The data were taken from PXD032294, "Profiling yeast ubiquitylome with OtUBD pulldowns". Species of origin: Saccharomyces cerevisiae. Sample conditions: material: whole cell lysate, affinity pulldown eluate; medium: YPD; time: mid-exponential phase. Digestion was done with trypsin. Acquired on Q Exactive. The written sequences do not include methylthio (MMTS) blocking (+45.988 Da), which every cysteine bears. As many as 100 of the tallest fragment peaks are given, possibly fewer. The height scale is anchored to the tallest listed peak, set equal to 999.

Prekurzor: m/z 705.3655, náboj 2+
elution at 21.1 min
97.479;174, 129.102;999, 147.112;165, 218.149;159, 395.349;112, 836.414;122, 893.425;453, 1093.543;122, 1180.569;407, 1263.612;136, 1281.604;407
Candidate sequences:
1) KTSSLGNTSSTQAK - very strong, 99%
Chemical formula: C56H100N18O24 | Calculated mass: 1408.7158 Da | Share of listed intensity explained: 91% | Backbone bonds with an ion: 7 of 13 | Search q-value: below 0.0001 | Protein: Eisosome protein SEG1 (SEG1, Q04279) | Protein positions: 245-258 | Organism: Saccharomyces cerevisiae | Residues whose order the peaks leave open: S4-L5, N7-Q12
Peak labels: 129.102 (y1-18), 147.112 (y1), 218.149 (y2), 836.414 (y8), 893.425 (y9), 1093.543 (y11), 1180.569 (y12), 1263.612 (b13), 1281.604 (y13)